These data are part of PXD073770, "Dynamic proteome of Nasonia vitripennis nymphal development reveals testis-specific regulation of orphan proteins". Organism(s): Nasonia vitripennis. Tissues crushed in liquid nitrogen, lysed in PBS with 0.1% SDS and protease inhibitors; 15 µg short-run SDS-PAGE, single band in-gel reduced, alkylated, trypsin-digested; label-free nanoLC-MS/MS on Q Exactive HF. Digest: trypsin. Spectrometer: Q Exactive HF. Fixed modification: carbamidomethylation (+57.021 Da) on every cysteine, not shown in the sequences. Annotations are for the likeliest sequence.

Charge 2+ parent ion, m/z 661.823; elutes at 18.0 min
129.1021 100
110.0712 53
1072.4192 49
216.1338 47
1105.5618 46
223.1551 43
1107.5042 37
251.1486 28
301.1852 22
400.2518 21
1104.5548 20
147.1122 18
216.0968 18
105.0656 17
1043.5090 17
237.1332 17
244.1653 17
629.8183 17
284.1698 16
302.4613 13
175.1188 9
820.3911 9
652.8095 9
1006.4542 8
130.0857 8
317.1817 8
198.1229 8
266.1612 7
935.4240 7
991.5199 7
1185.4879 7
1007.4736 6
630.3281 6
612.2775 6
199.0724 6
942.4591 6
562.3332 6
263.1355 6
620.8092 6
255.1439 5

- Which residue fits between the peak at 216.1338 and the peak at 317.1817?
  They sit 101.0479 apart, and that matches threonine (T) (residue mass 101.0477).

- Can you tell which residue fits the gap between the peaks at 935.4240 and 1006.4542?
  Spacing 71.0302 -> alanine (A), residue mass 71.0371.

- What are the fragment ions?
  [(147.1122, "y1 +K"), (284.1698, "y2 +H"), (820.3911, "y6"), (935.4240, "y7 +D"), (1006.4542, "y8 +A"), (1107.5042, "y9 +T"), (216.1338, "b2 +SK"), (317.1817, "b3 +T"), (129.1021, "y1-H2O"), (130.0857, "y1-NH3"), (266.1612, "y2-H2O"), (942.4591, "y8-CH4SO"), (1043.5090, "y9-CH4SO"), (198.1229, "b2-H2O"), (629.8183, "precursor-CH4SO^2+"), (652.8095, "precursor-H2O^2+"), (301.1852, "int. KTA"), (110.0712, "imm H")]

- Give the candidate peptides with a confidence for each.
  SKTADM(ox)EFLHK - confident

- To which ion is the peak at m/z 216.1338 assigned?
  Ion: b2. m/z: 216.1338. Corresponds to the first 2 residues (SK), charge 1+.